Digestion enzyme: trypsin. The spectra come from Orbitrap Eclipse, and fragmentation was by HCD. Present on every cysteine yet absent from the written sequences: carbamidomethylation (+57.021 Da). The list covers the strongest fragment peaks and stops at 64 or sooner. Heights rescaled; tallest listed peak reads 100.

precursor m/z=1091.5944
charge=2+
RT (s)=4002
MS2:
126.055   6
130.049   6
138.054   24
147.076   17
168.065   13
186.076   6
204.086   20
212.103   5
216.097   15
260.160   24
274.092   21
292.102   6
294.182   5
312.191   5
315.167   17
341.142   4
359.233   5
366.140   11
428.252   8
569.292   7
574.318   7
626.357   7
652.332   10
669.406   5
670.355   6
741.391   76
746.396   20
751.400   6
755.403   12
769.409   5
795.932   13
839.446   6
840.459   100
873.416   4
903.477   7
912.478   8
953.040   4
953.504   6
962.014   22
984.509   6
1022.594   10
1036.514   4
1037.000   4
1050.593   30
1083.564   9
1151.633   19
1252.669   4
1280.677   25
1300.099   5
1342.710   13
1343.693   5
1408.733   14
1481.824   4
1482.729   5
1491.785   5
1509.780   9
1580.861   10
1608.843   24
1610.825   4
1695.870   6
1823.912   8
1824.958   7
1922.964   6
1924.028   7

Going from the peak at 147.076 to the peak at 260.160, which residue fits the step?
The peaks are 113.084 apart, matching leucine or isoleucine (L/I) with residue mass 113.084.

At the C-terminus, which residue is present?
It is glutamine (Q).

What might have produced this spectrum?
VALRGEDVPLTEQTVSQVLQ, 99%

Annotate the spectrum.
130.049 is y1-17, 147.076 is y1, 216.097 is internal-SQ, 260.160 is y2, 294.182 is internal-PLT-18, 312.191 is internal-PLT, 315.167 is internal-VSQ, 359.233 is y3, 428.252 is internal-SQVL, 569.292 is internal-PLTEQ, 574.318 is y5, 626.357 is b6, 741.391 is b7, 746.396 is b14-18(2+), 755.403 is b14(2+), 795.932 is b15-18(2+), 839.446 is b16-18(2+), 840.459 is b8, 903.477 is b17-18(2+), 912.478 is b17(2+), 953.504 is b18-17(2+), 962.014 is b18(2+), 1022.594 is a10, 1050.593 is b10, 1151.633 is b11, 1280.677 is b12, 1342.710 is y12, 1408.733 is b13, 1491.785 is b14-18, 1509.780 is b14, 1580.861 is a15, 1608.843 is b15, 1695.870 is b16

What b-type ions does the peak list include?
b6, b7, b8, b10, b11, b12, b13, b14, b15, b16, b17 and b18.

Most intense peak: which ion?
The ion at m/z 840.459 is b8, corresponding to the first 8 residues (VALRGEDV), charge 1+.

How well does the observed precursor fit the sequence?
Against the calculated m/z of 1091.5893, the error is +4.6 ppm.

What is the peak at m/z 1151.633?
The ion b11 gives the peak at m/z 1151.633; it corresponds to the first 11 residues (VALRGEDVPLT), charge 1+.